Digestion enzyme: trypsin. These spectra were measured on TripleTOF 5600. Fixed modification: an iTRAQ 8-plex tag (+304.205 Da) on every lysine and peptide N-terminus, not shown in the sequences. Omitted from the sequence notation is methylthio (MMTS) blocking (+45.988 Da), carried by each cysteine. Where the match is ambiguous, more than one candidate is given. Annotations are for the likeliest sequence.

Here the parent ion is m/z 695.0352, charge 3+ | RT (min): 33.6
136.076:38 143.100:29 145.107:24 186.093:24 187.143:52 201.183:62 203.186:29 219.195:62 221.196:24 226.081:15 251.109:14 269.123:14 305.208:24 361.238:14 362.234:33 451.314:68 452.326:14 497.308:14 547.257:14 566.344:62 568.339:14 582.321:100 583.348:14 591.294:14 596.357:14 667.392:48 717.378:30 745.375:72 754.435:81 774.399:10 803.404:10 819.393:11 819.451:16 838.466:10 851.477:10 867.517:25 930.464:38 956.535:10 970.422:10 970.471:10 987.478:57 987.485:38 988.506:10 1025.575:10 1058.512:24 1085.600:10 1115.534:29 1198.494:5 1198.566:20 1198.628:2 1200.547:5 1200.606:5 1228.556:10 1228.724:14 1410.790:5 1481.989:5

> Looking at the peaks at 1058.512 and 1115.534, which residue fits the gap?
The gap is 57.022, which matches glycine (G), residue mass 57.021.

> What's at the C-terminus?
K = lysine.

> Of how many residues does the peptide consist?
Length: 15 residues.

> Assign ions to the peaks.
582.321 = b3+, 754.435 = y4+, 745.375 = b4+, 451.314 = y1+, 566.344 = y2+, 667.392 = y3+, 136.076 = imm. Y, 930.464 = b6+, 987.485 = b7+, 362.234 = b1+, 1115.534 = b9+, 867.517 = y5+, 1058.512 = b8+, 1198.566 = b10-H2O+, 497.308 = a2+, 970.471 = b7-NH3+, 1025.575 = y7+

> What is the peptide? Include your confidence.
1. GYGYGQGAGTLSTDK (99%)

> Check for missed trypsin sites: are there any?
Count: 0.